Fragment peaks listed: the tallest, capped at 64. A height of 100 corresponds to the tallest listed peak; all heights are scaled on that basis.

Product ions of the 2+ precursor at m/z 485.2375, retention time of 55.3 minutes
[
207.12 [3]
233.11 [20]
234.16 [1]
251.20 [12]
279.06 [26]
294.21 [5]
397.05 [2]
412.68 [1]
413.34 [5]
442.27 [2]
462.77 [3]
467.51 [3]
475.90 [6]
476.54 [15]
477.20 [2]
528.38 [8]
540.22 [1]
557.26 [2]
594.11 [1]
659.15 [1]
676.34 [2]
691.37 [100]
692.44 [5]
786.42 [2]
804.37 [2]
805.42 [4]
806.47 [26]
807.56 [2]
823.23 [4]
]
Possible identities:
#1 YDYDLFK(+6): 0.99
Modified residues: a heavy SILAC label on K7
Elemental formula: C41[13C]6H62N8O14
Calculated mass: 968.4587 Da
Mass error: +1.8 ppm
Matched intensity: 76%
Backbone bonds with an ion: 4 of 6
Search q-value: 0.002
Protein: Heat shock protein 104 (HSP104, P31539)
Position in protein: 60-66
Organism: Saccharomyces cerevisiae
Observed mass: 968.460 Da
Peak labels: 251.20 a2; 279.06 b2; 413.34 y3; 476.54 p-H2O 2+; 528.38 y4; 557.26 b4; 691.37 y5; 692.44 y5 13C; 806.47 y6; 807.56 y6 13C

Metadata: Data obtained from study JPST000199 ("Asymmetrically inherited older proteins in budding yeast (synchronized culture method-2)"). Organism of origin: Saccharomyces cerevisiae. Conditions of this sample: run type: fraction series; material: daughter cells; time: one synchronized cell cycle from virgin G1 cells; fraction: 2. Peptides were produced with trypsin as the protease. Instrument = LTQ Orbitrap. Fragment m/z values are accurate only to about 0.5.